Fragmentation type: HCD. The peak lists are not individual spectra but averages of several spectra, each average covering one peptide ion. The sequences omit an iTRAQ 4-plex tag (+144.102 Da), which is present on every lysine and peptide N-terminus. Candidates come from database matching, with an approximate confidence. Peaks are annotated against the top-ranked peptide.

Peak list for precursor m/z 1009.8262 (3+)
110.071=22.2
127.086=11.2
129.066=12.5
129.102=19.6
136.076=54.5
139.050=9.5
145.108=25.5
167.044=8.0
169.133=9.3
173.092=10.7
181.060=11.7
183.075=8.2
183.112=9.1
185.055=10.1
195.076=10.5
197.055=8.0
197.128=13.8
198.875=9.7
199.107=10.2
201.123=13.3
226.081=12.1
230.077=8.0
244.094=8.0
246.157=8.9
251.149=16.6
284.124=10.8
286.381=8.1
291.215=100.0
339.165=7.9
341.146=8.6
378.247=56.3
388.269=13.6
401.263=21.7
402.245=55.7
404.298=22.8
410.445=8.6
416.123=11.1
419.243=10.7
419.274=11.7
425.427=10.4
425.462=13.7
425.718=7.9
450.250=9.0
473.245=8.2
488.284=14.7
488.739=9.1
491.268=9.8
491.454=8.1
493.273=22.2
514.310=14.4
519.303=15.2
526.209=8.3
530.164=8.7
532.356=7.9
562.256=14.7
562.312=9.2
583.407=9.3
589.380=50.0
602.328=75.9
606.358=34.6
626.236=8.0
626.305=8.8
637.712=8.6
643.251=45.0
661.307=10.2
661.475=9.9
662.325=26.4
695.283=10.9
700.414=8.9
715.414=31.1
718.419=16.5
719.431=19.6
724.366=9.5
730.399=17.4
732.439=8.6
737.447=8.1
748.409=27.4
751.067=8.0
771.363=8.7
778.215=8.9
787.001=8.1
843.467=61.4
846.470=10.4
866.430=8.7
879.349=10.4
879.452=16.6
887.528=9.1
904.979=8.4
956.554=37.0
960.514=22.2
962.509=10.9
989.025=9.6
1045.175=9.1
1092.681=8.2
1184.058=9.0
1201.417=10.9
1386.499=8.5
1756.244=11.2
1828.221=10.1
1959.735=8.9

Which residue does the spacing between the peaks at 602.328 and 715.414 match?
The gap is 113.086, which matches leucine or isoleucine (L/I), residue mass 113.084.

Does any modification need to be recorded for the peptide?
None.

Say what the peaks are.
291.215 y1 +K; 419.274 y2 +Q; 532.356 y3 +I; 589.380 y4 +G; 718.419 y5 +E; 846.470 y6 +Q; 960.514 y7 +N; 246.157 b1 +T; 488.284 b3 +IE; 602.328 b4 +N; 715.414 b5 +L; 843.467 b6 +Q; 956.554 b7 +I; 401.263 y2-H2O; 402.245 y2-NH3; 700.414 y5-H2O; 136.076 imm Y; 145.108 cleaved tag

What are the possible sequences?
TIENLQIYMDNDDNIMNQEGIQK
Chance of being right: 0.99
Alternative assignments: none found